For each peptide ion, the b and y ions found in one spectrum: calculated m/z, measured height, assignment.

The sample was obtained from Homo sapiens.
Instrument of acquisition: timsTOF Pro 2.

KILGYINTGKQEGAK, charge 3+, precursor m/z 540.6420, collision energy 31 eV
	'275.171' '457' "y3+"
	'355.270' '602' "b3+"
	'359.198' '698' "y7++"
	'404.214' '530' "y4+"
	'409.722' '927' "y8++"
	'412.292' '590' "b4+"
	'466.743' '795' "y9++"
	'532.273' '541' "y5+"
	'575.355' '409' "b5+"
	'604.817' '710' "y11++"
	'633.328' '999' "y12++"
	'660.367' '530' "y6+"
	'688.439' '445' "b6+"
	'689.870' '650' "y13++"
	'717.389' '530' "y7+"
	'802.482' '301' "b7+"
	'818.437' '554' "y8+"
	'932.480' '590' "y9+"
	'1045.564' '397' "y10+"
	'1265.648' '505' "y12+"
	'1378.733' '421' "y13+"

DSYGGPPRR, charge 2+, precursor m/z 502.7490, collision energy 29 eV
	'423.151' '181' "b4+"
	'428.273' '378' "y3+"
	'480.173' '401' "b5+"
	'525.326' '999' "y4+"
	'582.347' '724' "y5+"
	'639.369' '480' "y6+"
	'802.432' '637' "y7+"
	'830.379' '393' "b8+"

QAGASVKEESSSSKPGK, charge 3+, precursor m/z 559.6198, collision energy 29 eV
	'301.187' '349' "y3+"
	'429.282' '951' "y4+"
	'516.314' '999' "y5+"
	'582.299' '888' "y11++"
	'603.346' '365' "y6+"
	'690.378' '349' "y7+"
	'906.453' '174' "y9+"
	'1163.590' '444' "y11+"

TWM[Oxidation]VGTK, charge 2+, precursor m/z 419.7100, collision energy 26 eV
	'288.134' '827' "b2+"
	'305.182' '896' "y3+"
	'404.250' '999' "y4+"
	'435.170' '913' "b3+"
	'551.286' '879' "y5+"
	'737.365' '964' "y6+"

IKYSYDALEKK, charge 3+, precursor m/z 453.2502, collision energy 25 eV
	'242.186' '411' "b2+"
	'275.208' '646' "y2+"
	'294.689' '735' "y5++"
	'404.250' '264' "y3+"
	'477.251' '323' "y8++"
	'517.334' '245' "y4+"
	'558.782' '294' "y9++"
	'588.372' '127' "y5+"
	'622.830' '343' "y10++"
	'655.345' '421' "b5+"
	'703.398' '284' "y6+"
	'866.462' '196' "y7+"
	'953.494' '999' "y8+"
	'954.493' '274' "b8+"